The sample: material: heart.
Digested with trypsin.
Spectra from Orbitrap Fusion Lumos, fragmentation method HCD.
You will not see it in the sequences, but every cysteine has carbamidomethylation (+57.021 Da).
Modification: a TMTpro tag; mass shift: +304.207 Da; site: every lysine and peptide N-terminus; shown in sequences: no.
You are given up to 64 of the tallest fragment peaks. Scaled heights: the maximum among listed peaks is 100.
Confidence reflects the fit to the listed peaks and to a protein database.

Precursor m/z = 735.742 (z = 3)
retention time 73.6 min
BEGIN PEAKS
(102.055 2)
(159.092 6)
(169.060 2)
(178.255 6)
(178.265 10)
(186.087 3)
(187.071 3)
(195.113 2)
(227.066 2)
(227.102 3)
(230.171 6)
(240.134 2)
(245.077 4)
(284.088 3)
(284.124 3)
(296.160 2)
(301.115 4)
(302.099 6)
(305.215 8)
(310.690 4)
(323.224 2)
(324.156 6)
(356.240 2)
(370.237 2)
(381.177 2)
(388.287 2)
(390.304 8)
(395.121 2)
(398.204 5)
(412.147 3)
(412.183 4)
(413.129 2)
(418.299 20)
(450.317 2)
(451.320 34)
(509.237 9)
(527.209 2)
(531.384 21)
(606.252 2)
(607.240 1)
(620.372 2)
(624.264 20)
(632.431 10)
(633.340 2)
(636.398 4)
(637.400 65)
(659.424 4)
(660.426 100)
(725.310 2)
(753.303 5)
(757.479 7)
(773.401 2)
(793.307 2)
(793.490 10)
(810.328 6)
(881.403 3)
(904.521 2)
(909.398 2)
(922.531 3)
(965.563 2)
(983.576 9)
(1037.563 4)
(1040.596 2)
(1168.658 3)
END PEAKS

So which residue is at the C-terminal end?
Residue: lysine (K).

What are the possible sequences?
ILEPPEGQDEGVWK, 99%

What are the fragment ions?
{"E immonium": 102.055, "W immonium": 159.092, "int(EG-H2O)": 169.060, "int(GQ)": 186.087, "int(EG)": 187.071, "int(PP)": 195.113, "int(DE-H2O)": 227.066, "int(EP)": 227.102, "int(DE)": 245.077, "int(DEG-H2O)": 284.088, "int(PEG)": 284.124, "int(GQD)": 301.115, "int(DEG)": 302.099, "cleaved tag": 305.215, "y(2)-NH3++": 310.690, "int(EPP)": 324.156, "int(PPEG)": 381.177, "a(1)": 390.304, "int(PEGQ)": 412.183, "b(1)": 418.299, "y(1)": 451.320, "int(PPEGQ)": 509.237, "int(PEGQD)": 527.209, "b(2)": 531.384, "y(2)-NH3": 620.372, "int(PPEGQD)": 624.264, "a(3)": 632.431, "y(2)": 637.400, "b(3)": 660.426, "b(4)": 757.479, "y(11)++": 773.401, "y(4)": 793.490, "y(5)-H2O": 904.521, "y(5)": 922.531, "b(6)-H2O": 965.563, "b(6)": 983.576, "y(6)": 1037.563, "b(7)": 1040.596, "b(8)": 1168.658}

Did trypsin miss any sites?
No, none.